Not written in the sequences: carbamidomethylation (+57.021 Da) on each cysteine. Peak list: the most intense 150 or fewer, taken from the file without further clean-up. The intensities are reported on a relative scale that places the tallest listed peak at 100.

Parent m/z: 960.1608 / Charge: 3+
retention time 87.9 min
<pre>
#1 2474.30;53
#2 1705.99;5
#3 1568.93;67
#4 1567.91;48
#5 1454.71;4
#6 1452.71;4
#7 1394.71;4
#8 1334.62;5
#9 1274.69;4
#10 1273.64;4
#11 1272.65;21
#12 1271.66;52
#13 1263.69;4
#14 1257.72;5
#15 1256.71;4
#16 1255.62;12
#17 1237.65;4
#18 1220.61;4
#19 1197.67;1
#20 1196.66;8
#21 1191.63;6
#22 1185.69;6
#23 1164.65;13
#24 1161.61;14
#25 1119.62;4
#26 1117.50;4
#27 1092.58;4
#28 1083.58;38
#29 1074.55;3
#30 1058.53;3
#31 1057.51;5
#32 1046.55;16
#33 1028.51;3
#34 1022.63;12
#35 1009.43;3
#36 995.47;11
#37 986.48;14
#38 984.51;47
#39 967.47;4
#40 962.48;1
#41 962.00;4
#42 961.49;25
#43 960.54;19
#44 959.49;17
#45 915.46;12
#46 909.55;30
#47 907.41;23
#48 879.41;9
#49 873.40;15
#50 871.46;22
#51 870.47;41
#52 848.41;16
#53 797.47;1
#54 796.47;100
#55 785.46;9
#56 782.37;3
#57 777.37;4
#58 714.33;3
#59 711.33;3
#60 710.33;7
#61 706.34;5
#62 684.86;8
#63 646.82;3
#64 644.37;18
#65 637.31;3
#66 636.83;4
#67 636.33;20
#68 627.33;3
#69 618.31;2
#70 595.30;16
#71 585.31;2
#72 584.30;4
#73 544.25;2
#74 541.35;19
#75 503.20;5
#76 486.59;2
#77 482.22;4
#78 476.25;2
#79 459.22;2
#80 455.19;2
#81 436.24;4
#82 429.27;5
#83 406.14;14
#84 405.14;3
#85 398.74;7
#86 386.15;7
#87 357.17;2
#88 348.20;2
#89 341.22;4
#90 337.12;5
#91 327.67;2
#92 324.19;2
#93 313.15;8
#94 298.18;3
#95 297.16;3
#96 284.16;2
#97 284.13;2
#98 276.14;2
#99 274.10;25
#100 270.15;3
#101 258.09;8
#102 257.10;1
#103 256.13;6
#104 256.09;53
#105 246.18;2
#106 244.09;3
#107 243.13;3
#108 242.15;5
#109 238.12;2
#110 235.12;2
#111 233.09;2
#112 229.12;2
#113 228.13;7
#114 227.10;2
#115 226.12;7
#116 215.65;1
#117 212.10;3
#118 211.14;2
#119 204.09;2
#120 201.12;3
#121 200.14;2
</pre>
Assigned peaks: y7 796.47 | y7++ 398.74 | y8 909.55 | y9 1022.63 | y10 1185.69 | y11 1256.71 | y14 1567.91 | y22 2474.30 | y22++ 1237.65 | b3 274.10 | b4 405.14 | b3-H2O 256.09 | internal SPL 298.18 | internal PQS 313.15 | internal PLH 348.20 | internal PCQ 386.15 | b3-H2O isotope 257.10 | y7 isotope 797.47 | y11 isotope 1257.72
First choice: DSAMPCQSSPLHPTLAYLLPQSPIVR
ID confidence: 90%
Other contenders: none in contention
PTMs: only the fixed ones; Intensity explained: 30%; Backbone bonds with an ion: 8 of 25; Observed mass: 2877.461 Da

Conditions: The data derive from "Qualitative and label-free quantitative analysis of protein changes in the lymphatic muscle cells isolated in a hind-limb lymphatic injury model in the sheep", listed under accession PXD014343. Species of origin: Ovis aries. Sample conditions: material: primary lymphatic muscle cells (cultured); medium: DMEM high glucose with 10% fetal bovine serum; pooling: cells pooled from three sheep by leg of origin. Proteins were subjected to digestion with trypsin. Analysis was carried out on Q Exactive.